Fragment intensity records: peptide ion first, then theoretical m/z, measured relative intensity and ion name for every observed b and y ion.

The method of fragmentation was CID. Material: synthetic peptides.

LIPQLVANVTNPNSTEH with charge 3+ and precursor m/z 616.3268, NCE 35
```text
[227.18, 14] (b2)
[237.10, 1] (y4^2)
[285.12, 8] (y2)
[294.12, 2] (y5^2)
[324.23, 12] (b3)
[342.65, 15] (y6^2)
[386.17, 6] (y3)
[399.67, 10] (y7^2)
[450.20, 17] (y8^2)
[452.29, 12] (b4)
[473.20, 7] (y4)
[499.73, 25] (y9^2)
[556.75, 25] (y10^2)
[565.37, 28] (b5)
[587.24, 58] (y5)
[592.27, 100] (y11^2)
[641.80, 16] (y12^2)
[664.44, 77] (b6)
[684.29, 75] (y6)
[698.35, 48] (y13^2)
[735.48, 28] (b7)
[762.38, 23] (y14^2)
[798.34, 26] (y7)
[810.90, 56] (y15^2)
[849.52, 26] (b8)
[867.44, 14] (y16^2)
[899.39, 14] (y8)
[948.59, 8] (b9)
[998.45, 3] (y9)
[1049.64, 5] (b10)
[1112.50, 1] (y10)
[1163.68, 3] (b11)
[1183.53, 1] (y11)
[1260.73, 1] (b12)
[1523.74, 1] (y14)
```

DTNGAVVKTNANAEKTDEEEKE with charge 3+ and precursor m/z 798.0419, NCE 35
```text
[276.16, 10] (y2)
[331.12, 1] (b3)
[332.15, 1] (y5^2)
[388.15, 8] (b4)
[393.21, 1] (b8^2)
[405.20, 15] (y3)
[440.18, 1] (y7^2)
[459.18, 12] (b5)
[504.23, 11] (y8^2)
[534.24, 9] (y4)
[536.28, 2] (b11^2)
[558.25, 14] (b6)
[568.75, 3] (y9^2)
[593.30, 2] (b12^2)
[604.27, 11] (y10^2)
[628.82, 8] (b13^2)
[657.32, 12] (b7)
[661.29, 9] (y11^2)
[663.28, 23] (y5)
[693.34, 2] (b14^2)
[696.81, 9] (y12^2)
[753.83, 27] (y13^2)
[757.38, 5] (b15^2)
[778.31, 11] (y6)
[785.42, 3] (b8)
[804.36, 14] (y14^2)
[807.91, 4] (b16^2)
[865.42, 44] (b17^2)
[868.40, 55] (y15^2)
[879.36, 32] (y7)
[886.46, 8] (b9)
[917.94, 100] (y16^2)
[929.94, 14] (b18^2)
[967.47, 91] (y17^2)
[994.46, 40] (b19^2)
[1000.51, 6] (b10)
[1002.99, 32] (y18^2)
[1007.45, 19] (y8)
[1031.50, 51] (y19^2)
[1058.99, 66] (b20^2)
[1071.54, 11] (b11)
[1088.52, 38] (y20^2)
[1123.03, 33] (b21^2)
[1136.50, 9] (y9)
[1185.59, 6] (b12)
[1207.53, 7] (y10)
[1256.62, 4] (b13)
[1321.58, 4] (y11)
[1385.67, 11] (b14)
[1392.61, 1] (y12)
[1506.66, 1] (y13)
[1513.76, 1] (b15)
[1607.70, 2] (y14)
[1614.81, 1] (b16)
[1729.84, 1] (b17)
[1735.80, 1] (y15)
[1834.87, 1] (y16)
[1858.88, 1] (b18)
```

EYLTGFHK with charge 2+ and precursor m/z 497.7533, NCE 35
```text
[147.11, 5] (y1)
[244.63, 1] (y4^2)
[284.17, 10] (y2)
[293.11, 34] (b2)
[295.16, 3] (y5^2)
[351.70, 15] (y6^2)
[406.20, 11] (b3)
[431.24, 8] (y3)
[433.23, 30] (y7^2)
[488.26, 32] (y4)
[507.24, 2] (b4)
[564.27, 1] (b5)
[589.31, 100] (y5)
[702.39, 92] (y6)
[711.33, 3] (b6)
[848.39, 18] (b7)
[865.46, 2] (y7)
```